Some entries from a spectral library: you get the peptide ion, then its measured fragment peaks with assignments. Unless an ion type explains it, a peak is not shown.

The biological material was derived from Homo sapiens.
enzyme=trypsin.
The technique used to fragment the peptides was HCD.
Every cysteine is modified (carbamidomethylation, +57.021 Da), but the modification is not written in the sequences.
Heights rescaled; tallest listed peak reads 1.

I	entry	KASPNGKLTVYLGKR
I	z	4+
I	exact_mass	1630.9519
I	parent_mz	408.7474
n	mass/charge	Int.	assignment
1	360.236	1.00	y3
2	136.076	0.66	Y immonium
3	473.321	0.63	y4
4	636.385	0.42	y5
5	175.119	0.36	y1
6	404.490	0.18	p-NH3++++
7	404.740	0.17	p-NH3++++ M+1
8	673.404	0.13	y12++
9	318.696	0.10	y5++
10	735.453	0.10	y6
11	836.500	0.10	y7
12	173.129	0.10	internal TV-CO
13	490.289	0.08	b10-NH3++
14	270.145	0.08	b3-NH3
15	237.164	0.08	y4++
16	498.797	0.08	b10++
17	183.113	0.07	b2-NH3
18	475.797	0.07	y8++ M+1
19	478.282	0.07	y13+++
20	287.172	0.07	b3
21	186.124	0.07	internal GK
22	475.299	0.07	y8++
23	440.751	0.07	b9-NH3++
24	489.792	0.06	b10-H2O++
25	624.877	0.06	y11++
26	418.754	0.06	y7++
27	949.584	0.06	y8
28	683.382	0.05	b7
29	343.209	0.05	y3-NH3
30	555.290	0.05	b6
31	303.215	0.05	y2
32	159.077	0.05	internal AS
33	200.140	0.05	b2
34	538.264	0.05	b6-NH3
35	567.854	0.05	y10++
36	201.124	0.05	internal TV
37	131.082	0.04	internal AS-CO
38	212.103	0.04	internal PN
39	666.360	0.04	b7-NH3
40	456.296	0.04	y4-NH3
41	215.140	0.04	internal LT
Probability: 99%